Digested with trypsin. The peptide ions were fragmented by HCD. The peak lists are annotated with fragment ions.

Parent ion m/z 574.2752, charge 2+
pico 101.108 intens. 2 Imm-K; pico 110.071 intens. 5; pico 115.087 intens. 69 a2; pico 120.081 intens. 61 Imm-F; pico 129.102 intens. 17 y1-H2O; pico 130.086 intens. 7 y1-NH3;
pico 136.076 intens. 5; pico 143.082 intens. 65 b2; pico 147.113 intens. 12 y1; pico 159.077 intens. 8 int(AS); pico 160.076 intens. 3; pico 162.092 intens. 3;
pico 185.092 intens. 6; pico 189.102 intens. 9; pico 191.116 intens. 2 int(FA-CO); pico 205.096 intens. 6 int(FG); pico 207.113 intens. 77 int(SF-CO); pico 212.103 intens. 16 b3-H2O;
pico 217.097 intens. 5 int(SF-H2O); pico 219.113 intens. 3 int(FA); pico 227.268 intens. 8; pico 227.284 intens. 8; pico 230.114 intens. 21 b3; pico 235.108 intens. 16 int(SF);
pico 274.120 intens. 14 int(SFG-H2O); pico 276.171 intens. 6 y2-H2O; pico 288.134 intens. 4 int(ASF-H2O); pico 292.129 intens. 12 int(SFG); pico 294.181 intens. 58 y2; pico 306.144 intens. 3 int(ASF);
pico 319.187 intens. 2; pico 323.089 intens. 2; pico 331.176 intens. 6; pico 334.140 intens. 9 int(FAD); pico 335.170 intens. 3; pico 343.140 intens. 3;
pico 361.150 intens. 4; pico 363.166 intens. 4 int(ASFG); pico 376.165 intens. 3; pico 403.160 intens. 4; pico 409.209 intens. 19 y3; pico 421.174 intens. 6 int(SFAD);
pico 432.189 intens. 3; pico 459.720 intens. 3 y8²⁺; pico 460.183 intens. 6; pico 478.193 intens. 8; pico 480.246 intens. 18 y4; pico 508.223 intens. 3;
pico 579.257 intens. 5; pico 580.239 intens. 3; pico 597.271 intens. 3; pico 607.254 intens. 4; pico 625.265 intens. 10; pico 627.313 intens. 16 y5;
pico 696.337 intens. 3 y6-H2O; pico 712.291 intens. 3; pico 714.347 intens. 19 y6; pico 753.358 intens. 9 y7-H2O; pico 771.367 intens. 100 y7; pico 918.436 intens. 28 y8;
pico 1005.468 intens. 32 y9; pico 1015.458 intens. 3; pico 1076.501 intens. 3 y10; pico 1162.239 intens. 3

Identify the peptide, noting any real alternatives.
{"AASFGSFADFK": "99%"}

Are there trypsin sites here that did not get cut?
There are none.

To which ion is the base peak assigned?
m/z 771.367 is identified as y7, representing the last 7 residues (GSFADFK), charge 1+.

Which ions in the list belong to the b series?
b2 and b3.

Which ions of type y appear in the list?
y1, y2, y3, y4, y5, y6, y7, y8, y9 and y10.